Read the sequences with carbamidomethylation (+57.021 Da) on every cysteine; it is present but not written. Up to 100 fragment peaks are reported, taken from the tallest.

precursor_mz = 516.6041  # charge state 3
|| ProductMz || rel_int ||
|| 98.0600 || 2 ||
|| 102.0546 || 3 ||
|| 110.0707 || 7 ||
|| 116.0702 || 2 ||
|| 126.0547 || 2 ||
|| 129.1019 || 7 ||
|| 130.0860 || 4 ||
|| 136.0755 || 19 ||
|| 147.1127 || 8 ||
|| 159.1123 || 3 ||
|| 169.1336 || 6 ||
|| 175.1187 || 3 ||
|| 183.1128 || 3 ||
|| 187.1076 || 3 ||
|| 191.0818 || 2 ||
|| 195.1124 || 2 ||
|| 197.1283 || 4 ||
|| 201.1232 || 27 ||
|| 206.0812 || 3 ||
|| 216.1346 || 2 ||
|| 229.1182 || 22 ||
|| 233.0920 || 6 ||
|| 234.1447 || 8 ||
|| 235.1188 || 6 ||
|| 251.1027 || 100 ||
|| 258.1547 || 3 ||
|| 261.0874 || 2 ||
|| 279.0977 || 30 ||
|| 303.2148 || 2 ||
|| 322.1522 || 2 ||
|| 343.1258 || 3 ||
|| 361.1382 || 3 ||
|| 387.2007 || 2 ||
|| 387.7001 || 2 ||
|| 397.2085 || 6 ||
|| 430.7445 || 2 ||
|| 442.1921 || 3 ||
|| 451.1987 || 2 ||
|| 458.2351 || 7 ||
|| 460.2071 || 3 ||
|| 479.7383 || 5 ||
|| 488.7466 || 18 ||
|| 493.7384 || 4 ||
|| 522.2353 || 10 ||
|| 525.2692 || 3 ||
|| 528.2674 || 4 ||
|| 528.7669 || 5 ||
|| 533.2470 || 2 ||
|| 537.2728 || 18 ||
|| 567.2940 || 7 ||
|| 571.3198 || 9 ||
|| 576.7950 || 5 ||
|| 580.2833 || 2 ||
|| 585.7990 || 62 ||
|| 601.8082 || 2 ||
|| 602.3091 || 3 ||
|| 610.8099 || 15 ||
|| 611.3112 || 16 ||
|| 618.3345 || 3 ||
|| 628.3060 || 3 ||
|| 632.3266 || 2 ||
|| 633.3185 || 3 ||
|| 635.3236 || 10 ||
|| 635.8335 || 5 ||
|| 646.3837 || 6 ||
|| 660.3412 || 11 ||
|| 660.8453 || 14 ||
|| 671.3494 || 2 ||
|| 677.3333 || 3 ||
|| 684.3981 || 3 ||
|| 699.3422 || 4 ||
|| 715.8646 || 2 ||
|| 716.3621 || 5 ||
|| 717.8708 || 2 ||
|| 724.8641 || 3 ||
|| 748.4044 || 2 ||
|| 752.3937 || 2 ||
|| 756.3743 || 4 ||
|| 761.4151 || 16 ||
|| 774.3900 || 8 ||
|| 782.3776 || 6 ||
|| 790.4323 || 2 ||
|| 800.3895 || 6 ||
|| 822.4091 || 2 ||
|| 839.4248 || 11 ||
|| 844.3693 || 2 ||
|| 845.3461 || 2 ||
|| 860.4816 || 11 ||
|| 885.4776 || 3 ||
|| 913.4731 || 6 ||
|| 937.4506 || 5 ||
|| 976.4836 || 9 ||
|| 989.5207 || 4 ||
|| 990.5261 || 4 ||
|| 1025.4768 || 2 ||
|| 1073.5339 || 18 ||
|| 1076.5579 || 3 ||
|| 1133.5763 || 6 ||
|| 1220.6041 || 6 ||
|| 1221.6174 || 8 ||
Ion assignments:
y1 +K	147.1127
y2 +R	303.2148
y5 +ETI	646.3837
y6 +D	761.4151
y7 +V	860.4816
y7++	430.7445
y8 +E	989.5207
y9 +S	1076.5579
y10 +G	1133.5763
y10++	567.2940
y11 +S	1220.6041
y11++	610.8099
y12++ +V	660.3412
y13++ +E	724.8641
b2 +VE	229.1182
y1-H2O	129.1019
y1-NH3	130.0860
y11-H2O++	601.8082
y13-H2O++	715.8646
b4-H2O	397.2085
a2	201.1232
imm. E	102.0546
y11-H2O++ 13C	602.3091
y11++ 13C	611.3112
y12++ 13C	660.8453
y8 13C	990.5261
y11 13C	1221.6174
Best hit: VEVSGSEVDETIRK [0.99]
Monoisotopic mass: 1546.7839 Da; Backbone bonds with an ion: 11 of 13; Observed mass: 1546.790 Da
Probably co-isolated: DYVPPHSNIQYSK (3+, m/z 516.59): y2 234.1447, b2 279.0977, y4 525.2692, y6 752.3937, y7 839.4248, y8 976.4836, y9 1073.5339

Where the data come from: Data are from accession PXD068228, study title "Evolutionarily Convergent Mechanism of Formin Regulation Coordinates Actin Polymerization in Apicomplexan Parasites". Sample species: Toxoplasma gondii ME49. Peptides were produced with trypsin as the protease. Spectra were acquired on Orbitrap Eclipse.